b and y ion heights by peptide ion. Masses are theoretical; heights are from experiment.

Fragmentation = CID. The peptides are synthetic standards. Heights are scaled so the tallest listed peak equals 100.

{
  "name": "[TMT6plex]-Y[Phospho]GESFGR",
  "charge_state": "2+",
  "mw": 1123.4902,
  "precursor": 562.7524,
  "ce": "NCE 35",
  "mzs": [175.119, 232.140, 233.624, 379.209, 466.241, 473.200, 530.221, 595.283, 652.305, 659.264, 746.296, 893.364, 950.386],
  "intensities": [13, 20, 1, 31, 94, 16, 27, 5, 20, 100, 28, 25, 53],
  "ion": ["y1", "y2", "y4++", "y3", "y4", "b1", "b2", "y5", "y6", "b3", "b4", "b5", "b6"]
}

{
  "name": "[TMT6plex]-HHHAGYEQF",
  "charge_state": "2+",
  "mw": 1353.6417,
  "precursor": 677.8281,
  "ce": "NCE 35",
  "mzs": [294.145, 356.696, 367.229, 385.206, 423.187, 466.738, 494.717, 504.288, 531.259, 586.251, 595.289, 641.347, 643.272, 712.384, 714.309, 769.406, 851.368, 932.469, 988.427, 1061.511],
  "intensities": [4, 4, 11, 5, 2, 8, 2, 18, 35, 9, 100, 35, 5, 21, 6, 8, 16, 9, 6, 12],
  "ion": ["y2", "b4++", "b1", "b5++", "y3", "b6++", "y8++", "b2", "b7++", "y4", "b8++", "b3", "y5", "b4", "y6", "b5", "y7", "b6", "y8", "b7"]
}

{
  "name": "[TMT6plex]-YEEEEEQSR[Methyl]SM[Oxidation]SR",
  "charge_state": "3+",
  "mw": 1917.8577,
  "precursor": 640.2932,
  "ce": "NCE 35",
  "mzs": [262.151, 377.187, 393.234, 409.186, 441.217, 496.218, 505.738, 522.276, 570.259, 634.780, 651.319, 666.335, 699.302, 712.331, 753.367, 755.847, 763.823, 780.361, 829.364, 872.880, 881.426, 909.404, 1010.468, 1038.447, 1166.505, 1253.537],
  "intensities": [8, 5, 16, 60, 49, 33, 77, 52, 72, 32, 49, 2, 27, 24, 3, 22, 16, 100, 36, 34, 97, 100, 5, 56, 9, 6],
  "ion": ["y2", "y6++", "b1", "y3", "y7++", "y4", "y8++", "b2", "y9++", "y10++", "b3", "y5", "y11++", "b9++", "y6", "b10++", "y12++", "b4", "b11++", "b12++", "y7", "b5", "y8", "b6", "b7", "b8"]
}

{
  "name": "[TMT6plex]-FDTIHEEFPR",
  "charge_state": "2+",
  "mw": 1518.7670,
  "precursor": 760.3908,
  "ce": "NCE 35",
  "mzs": [272.172, 377.239, 419.240, 422.232, 486.753, 492.266, 548.283, 551.274, 572.275, 593.313, 624.809, 673.335, 677.325, 706.397, 814.384, 843.456, 927.468, 972.499, 1028.516, 1101.541, 1143.543, 1248.610, 1345.663],
  "intensities": [4, 18, 35, 5, 10, 59, 32, 22, 4, 17, 10, 2, 9, 25, 26, 17, 10, 29, 57, 100, 43, 12, 7],
  "ion": ["y2", "b1", "y3", "b5++", "b6++", "b2", "y4", "b7++", "y9++", "b3", "b8++", "b9++", "y5", "b4", "y6", "b5", "y7", "b6", "y8", "b7", "y9", "b8", "b9"]
}

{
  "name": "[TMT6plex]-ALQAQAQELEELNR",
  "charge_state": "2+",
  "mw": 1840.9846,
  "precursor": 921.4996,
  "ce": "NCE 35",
  "mzs": [289.162, 301.207, 402.246, 414.291, 515.762, 531.289, 542.350, 613.387, 660.331, 714.857, 741.446, 771.400, 773.415, 812.483, 902.458, 940.541, 1030.516, 1069.584, 1101.553, 1182.668, 1229.612, 1300.649, 1311.711, 1428.708, 1440.753, 1541.792, 1553.837, 1667.880],
  "intensities": [3, 37, 26, 56, 3, 50, 95, 49, 22, 3, 84, 2, 67, 50, 24, 37, 33, 73, 77, 33, 52, 100, 57, 55, 42, 55, 16, 22],
  "ion": ["y2", "b1", "y3", "b2", "y8++", "y4", "b3", "b4", "y5", "y12++", "b5", "y13++", "y6", "b6", "y7", "b7", "y8", "b8", "y9", "b9", "y10", "y11", "b10", "y12", "b11", "y13", "b12", "b13"]
}

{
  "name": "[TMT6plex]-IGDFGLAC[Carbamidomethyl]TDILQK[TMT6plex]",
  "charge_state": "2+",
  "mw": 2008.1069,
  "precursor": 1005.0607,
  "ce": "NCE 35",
  "mzs": [343.254, 376.276, 400.276, 504.334, 515.303, 553.807, 589.326, 617.418, 645.868, 662.371, 674.379, 719.393, 730.502, 747.913, 805.427, 832.477, 833.937, 845.529, 903.514, 946.577, 1063.544, 1106.608, 1164.592, 1177.645, 1279.619, 1290.729, 1347.750, 1392.703, 1494.819, 1505.787, 1609.846, 1633.846, 1666.867],
  "intensities": [10, 34, 6, 19, 100, 2, 5, 21, 1, 13, 4, 21, 66, 3, 12, 39, 3, 16, 25, 21, 10, 28, 5, 36, 65, 9, 21, 13, 74, 16, 4, 16, 18],
  "ion": ["b1", "y1", "b2", "y2", "b3", "y7++", "y8++", "y3", "y9++", "b4", "y10++", "b5", "y4", "y11++", "y12++", "b6", "y13++", "y5", "b7", "y6", "b8", "y7", "b9", "y8", "b10", "y9", "y10", "b11", "y11", "b12", "y12", "b13", "y13"]
}

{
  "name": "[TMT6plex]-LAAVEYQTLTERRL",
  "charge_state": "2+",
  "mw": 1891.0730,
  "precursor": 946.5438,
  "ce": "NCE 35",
  "mzs": [288.203, 343.254, 414.291, 444.304, 485.328, 584.397, 674.394, 713.440, 739.902, 775.420, 787.478, 802.946, 876.503, 880.996, 888.526, 1004.561, 1016.585, 1105.609, 1179.648, 1218.693, 1308.691, 1319.741, 1407.759, 1448.783, 1478.796, 1549.833, 1604.885],
  "intensities": [2, 7, 11, 10, 16, 14, 2, 34, 2, 5, 6, 11, 7, 100, 2, 8, 1, 5, 15, 7, 4, 4, 1, 9, 1, 3, 6],
  "ion": ["y2", "b1", "b2", "y3", "b3", "b4", "y5", "b5", "y12++", "y13++", "y6", "b12++", "b6", "b13++", "y7", "b7", "y8", "b8", "y9", "b9", "y10", "b10", "y11", "b11", "y12", "y13", "b12"]
}

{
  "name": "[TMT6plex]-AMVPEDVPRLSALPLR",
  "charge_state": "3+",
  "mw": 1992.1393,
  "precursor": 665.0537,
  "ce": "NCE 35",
  "mzs": [301.207, 385.256, 432.248, 463.301, 498.340, 511.827, 531.316, 561.361, 569.377, 612.834, 618.875, 656.409, 731.922, 748.411, 757.412, 769.493, 781.457, 804.953, 846.977, 853.479, 872.439, 910.021, 971.507],
  "intensities": [4, 2, 9, 2, 1, 7, 22, 100, 1, 3, 14, 3, 8, 7, 9, 6, 4, 24, 8, 5, 55, 20, 4],
  "ion": ["b1", "y3", "b2", "y8++", "y4", "y9++", "b3", "y10++", "y5", "b9++", "y11++", "y6", "y13++", "b12++", "b5", "y7", "y14++", "b13++", "y15++", "b14++", "b6", "b15++", "b7"]
}

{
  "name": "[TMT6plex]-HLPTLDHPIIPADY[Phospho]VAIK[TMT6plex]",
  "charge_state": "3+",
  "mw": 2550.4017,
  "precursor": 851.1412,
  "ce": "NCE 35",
  "mzs": [289.187, 330.236, 339.710, 367.229, 376.276, 453.766, 480.313, 489.360, 509.265, 522.295, 544.783, 560.397, 570.822, 577.366, 593.310, 627.364, 649.852, 659.465, 678.414, 683.906, 706.394, 732.432, 754.920, 767.951, 791.498, 823.449, 825.464, 880.963, 902.495, 906.525, 937.505, 946.979, 988.029, 996.513, 1017.522, 1032.032, 1036.555, 1043.583, 1088.559, 1093.097, 1140.636, 1185.612, 1253.720, 1298.696, 1366.804, 1411.780, 1508.833],
  "intensities": [1, 3, 1, 6, 30, 3, 11, 11, 1, 21, 2, 11, 13, 4, 20, 56, 7, 18, 6, 100, 5, 9, 20, 10, 11, 44, 33, 3, 12, 26, 3, 4, 5, 8, 9, 6, 7, 30, 17, 4, 2, 79, 4, 10, 8, 2, 3],
  "ion": ["b3++", "y4++", "b4++", "b1", "y1", "b6++", "b2", "y2", "y6++", "b7++", "y7++", "y3", "b8++", "b3", "y8++", "b9++", "y9++", "y4", "b4", "b10++", "y10++", "b11++", "y11++", "b12++", "b5", "y12++", "b13++", "y13++", "y5", "b6", "y14++", "b14++", "y15++", "b15++", "y6", "b16++", "y16++", "b7", "y7", "y17++", "b8", "y8", "b9", "y9", "b10", "y10", "y11"]
}

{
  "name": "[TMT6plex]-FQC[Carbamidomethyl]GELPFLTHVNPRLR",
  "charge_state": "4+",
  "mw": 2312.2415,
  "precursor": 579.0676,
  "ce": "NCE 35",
  "mzs": [288.203, 377.239, 377.738, 444.304, 446.267, 450.598, 488.293, 496.791, 505.297, 541.357, 550.314, 553.333, 603.658, 626.867, 646.344, 665.328, 675.394, 676.023, 722.349, 731.936, 780.398, 796.457, 824.968, 851.392, 964.476],
  "intensities": [2, 2, 2, 1, 2, 44, 10, 5, 4, 2, 2, 5, 2, 3, 3, 12, 100, 15, 5, 10, 1, 3, 3, 20, 7],
  "ion": ["y2", "b1", "y6++", "y3", "y7++", "y11+++", "y12+++", "y8++", "b2", "y4", "y14+++", "y9++", "y15+++", "y10++", "y16+++", "b3", "y11++", "b15+++", "b4", "y12++", "b11++", "y13++", "y14++", "b5", "b6"]
}